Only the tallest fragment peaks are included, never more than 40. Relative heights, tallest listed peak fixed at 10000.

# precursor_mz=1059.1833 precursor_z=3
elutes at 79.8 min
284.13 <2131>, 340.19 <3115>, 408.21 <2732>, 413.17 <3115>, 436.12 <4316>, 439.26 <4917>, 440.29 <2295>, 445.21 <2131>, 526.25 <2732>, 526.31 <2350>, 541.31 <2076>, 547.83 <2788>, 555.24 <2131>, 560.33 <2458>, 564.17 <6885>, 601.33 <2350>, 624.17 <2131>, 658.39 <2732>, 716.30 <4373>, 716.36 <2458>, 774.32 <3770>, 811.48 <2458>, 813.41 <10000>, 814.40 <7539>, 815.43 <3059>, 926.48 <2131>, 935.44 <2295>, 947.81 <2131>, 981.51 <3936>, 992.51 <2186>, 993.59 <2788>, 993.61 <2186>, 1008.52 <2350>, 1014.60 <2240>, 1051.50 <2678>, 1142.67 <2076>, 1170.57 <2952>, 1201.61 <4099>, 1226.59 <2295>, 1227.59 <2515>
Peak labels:
y5	716.36
y6 +P	813.41
y7 +L	926.48
y10 +GEN	1226.59
y20(2+)	1201.61
b5	564.17
b7 +PL	774.32
internal-PAD	284.13
internal-EPL	340.19
internal-PADE	413.17
internal-PEIV	439.26
y10 13C	1227.59
Rank 1: C[Trioxidation]PADEPLAIMKPEIVFFGENLPEQFHR, probability 35%
Precursor neutral mass: 3174.528 Da

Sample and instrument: The sample material stems from Homo sapiens. Proteolysis: trypsin.